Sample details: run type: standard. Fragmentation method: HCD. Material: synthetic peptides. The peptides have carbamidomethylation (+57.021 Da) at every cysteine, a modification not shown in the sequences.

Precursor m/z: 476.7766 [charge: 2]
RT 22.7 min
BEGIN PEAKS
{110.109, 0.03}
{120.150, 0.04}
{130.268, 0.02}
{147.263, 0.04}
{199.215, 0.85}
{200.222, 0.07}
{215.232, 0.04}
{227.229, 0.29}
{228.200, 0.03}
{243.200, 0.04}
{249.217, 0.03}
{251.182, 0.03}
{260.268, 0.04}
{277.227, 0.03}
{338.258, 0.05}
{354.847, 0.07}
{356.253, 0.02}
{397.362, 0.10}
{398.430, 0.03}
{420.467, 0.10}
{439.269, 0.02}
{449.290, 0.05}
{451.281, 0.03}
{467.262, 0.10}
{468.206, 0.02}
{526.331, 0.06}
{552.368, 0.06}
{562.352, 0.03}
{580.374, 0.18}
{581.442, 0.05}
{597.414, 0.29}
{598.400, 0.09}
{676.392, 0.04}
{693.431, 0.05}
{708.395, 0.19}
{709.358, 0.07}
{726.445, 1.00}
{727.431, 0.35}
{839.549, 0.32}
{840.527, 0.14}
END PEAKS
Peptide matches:
1) LLEAEHLK (60%)
2) something unlisted (40%)
Annotation:
BEGIN PEAKS
{110.109, 0.03} n/a
{120.150, 0.04} n/a
{130.268, 0.02} n/a
{147.263, 0.04} n/a
{199.215, 0.85} n/a
{200.222, 0.07} n/a
{215.232, 0.04} n/a
{227.229, 0.29} n/a
{228.200, 0.03} n/a
{243.200, 0.04} n/a
{249.217, 0.03} n/a
{251.182, 0.03} n/a
{260.268, 0.04} n/a
{277.227, 0.03} n/a
{338.258, 0.05} n/a
{354.847, 0.07} n/a
{356.253, 0.02} n/a
{397.362, 0.10} n/a
{398.430, 0.03} n/a
{420.467, 0.10} n/a
{439.269, 0.02} n/a
{449.290, 0.05} n/a
{451.281, 0.03} n/a
{467.262, 0.10} n/a
{468.206, 0.02} n/a
{526.331, 0.06} n/a
{552.368, 0.06} n/a
{562.352, 0.03} n/a
{580.374, 0.18} n/a
{581.442, 0.05} n/a
{597.414, 0.29} n/a
{598.400, 0.09} n/a
{676.392, 0.04} n/a
{693.431, 0.05} n/a
{708.395, 0.19} n/a
{709.358, 0.07} y6-NH3
{726.445, 1.00} n/a
{727.431, 0.35} n/a
{839.549, 0.32} n/a
{840.527, 0.14} n/a
END PEAKS